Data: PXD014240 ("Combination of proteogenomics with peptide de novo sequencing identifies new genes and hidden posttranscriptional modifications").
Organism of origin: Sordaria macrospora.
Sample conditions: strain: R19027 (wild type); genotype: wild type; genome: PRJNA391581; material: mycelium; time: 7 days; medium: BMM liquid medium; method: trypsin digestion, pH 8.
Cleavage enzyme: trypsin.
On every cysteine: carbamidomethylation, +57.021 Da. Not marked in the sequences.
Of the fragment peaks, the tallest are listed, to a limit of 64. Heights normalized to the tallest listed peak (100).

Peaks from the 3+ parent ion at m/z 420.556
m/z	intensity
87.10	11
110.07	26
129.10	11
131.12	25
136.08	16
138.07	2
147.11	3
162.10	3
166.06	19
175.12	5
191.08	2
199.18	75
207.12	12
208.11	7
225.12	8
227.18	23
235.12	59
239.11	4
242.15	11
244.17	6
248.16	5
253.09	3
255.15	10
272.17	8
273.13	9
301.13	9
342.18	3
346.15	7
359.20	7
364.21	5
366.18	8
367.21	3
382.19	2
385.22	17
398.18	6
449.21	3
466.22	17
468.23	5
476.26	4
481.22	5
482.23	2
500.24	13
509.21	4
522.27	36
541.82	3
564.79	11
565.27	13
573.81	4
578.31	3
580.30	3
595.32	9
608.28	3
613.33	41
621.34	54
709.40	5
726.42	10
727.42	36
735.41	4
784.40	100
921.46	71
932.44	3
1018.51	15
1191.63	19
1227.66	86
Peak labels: 110.07 Imm-H | 136.08 Imm-Y | 175.12 y1 | 225.12 b2-NH3 | 242.15 b2 | 255.15 y2-NH3 | 272.17 y2 | 342.18 y3-NH3 | 359.20 y3 | 398.18 internal-PHY | 476.26 b4 | 522.27 y4 | 564.79 y9-H2O²⁺ | 565.27 y9-NH3²⁺ | 621.34 y5 | 784.40 y6 | 921.46 y7 | 1018.51 y8
Rank 1: IQPHYVYSPR
Confidence: high
Mods: none
Share of listed intensity explained: 40%
Bond coverage: 8 of 9
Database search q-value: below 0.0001
Source protein: Dynein heavy chain, cytoplasmic (SMACR_00761, A0A8S9A2I0)
Protein positions: 2798-2807
Protein's organism: Sordaria macrospora